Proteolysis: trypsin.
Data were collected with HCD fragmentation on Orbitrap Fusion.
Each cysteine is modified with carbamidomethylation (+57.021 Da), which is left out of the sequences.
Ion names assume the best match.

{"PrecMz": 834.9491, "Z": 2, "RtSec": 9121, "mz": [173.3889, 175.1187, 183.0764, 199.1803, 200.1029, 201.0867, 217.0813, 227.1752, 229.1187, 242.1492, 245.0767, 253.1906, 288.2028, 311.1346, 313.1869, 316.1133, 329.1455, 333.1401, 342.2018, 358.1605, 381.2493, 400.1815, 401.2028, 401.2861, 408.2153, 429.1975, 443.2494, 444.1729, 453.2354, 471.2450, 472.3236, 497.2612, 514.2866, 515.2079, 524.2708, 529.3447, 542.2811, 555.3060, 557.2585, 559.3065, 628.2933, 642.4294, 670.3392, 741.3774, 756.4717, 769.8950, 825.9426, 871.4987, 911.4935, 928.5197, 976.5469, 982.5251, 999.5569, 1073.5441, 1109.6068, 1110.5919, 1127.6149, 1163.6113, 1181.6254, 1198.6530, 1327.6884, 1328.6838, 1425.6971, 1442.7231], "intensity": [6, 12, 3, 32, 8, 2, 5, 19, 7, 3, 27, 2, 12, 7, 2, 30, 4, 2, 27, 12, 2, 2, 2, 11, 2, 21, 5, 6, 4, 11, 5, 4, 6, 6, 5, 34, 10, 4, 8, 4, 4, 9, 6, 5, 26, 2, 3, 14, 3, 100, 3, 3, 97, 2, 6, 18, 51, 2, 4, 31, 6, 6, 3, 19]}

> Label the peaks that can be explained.
175.1187 y1 | 288.2028 y2 | 401.2861 y3 | 472.3236 y4 | 529.3447 y5 | 642.4294 y6 | 756.4717 y7 | 871.4987 y8 | 928.5197 y9 | 999.5569 y10 | 1127.6149 y11 | 1198.6530 y12 | 1327.6884 y13 | 1442.7231 y14 | 227.1752 b2 | 342.2018 b3 | 471.2450 b4 | 542.2811 b5 | 670.3392 b6 | 741.3774 b7 | 911.4935 y9-17 | 982.5251 y10-17 | 1109.6068 y11-18 | 1110.5919 y11-17 | 555.3060 y11-18^2 | 1181.6254 y12-17 | 1425.6971 y14-17 | 769.8950 y15-17^2 | 453.2354 b4-18 | 524.2708 b5-18 | 199.1803 a2 | 443.2494 a4 | 514.2866 a5 | 825.9426 precursor-18^2 | 183.0764 internal EA-18 | 200.1029 internal AQ | 201.0867 internal EA | 217.0813 internal DE-28 | 229.1187 internal LD | 242.1492 internal IGA | 245.0767 internal DE | 311.1346 internal EAQ-18 | 316.1133 internal DEA | 329.1455 internal EAQ | 358.1605 internal LDE | 400.1815 internal EAQA | 429.1975 internal LDEA | 444.1729 internal DEAQ | 1328.6838 y13 13C

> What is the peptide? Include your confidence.
LLDEAQAGDNIGALLR
Reliability: very high, 99%